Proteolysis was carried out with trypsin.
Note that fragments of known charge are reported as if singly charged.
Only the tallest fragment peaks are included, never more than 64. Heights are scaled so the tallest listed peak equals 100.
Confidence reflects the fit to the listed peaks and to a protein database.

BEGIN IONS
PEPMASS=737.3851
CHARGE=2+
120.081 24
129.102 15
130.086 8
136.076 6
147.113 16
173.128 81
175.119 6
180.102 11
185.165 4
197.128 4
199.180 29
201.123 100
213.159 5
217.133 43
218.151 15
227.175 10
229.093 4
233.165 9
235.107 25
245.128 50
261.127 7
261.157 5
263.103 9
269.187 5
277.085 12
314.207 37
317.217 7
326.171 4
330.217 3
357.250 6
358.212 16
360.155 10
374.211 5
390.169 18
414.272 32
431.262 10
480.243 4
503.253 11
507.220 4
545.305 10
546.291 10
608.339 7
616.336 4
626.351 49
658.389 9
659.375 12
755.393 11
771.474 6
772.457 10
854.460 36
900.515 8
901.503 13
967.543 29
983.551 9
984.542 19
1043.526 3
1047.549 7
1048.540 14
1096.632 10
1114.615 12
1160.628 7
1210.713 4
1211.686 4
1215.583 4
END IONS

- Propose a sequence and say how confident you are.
  DFPFIVEPDGPLK
ID confidence: confident
Competing matches: none found

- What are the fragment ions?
  y1 +K (147.113), y3 +PL (357.250), y4 +G (414.272), y6 +PD (626.351), y7 +E (755.393), y8 +V (854.460), y9 +I (967.543), y10 +F (1114.615), b2 +DF (263.103), b3 +P (360.155), b4 +F (507.220), y1-H2O (129.102), y1-NH3 (130.086), y6-H2O (608.339), a2 (235.107), int VEP (326.171), int PFI (358.212), int PDGPL (480.243), imm(F) (120.081)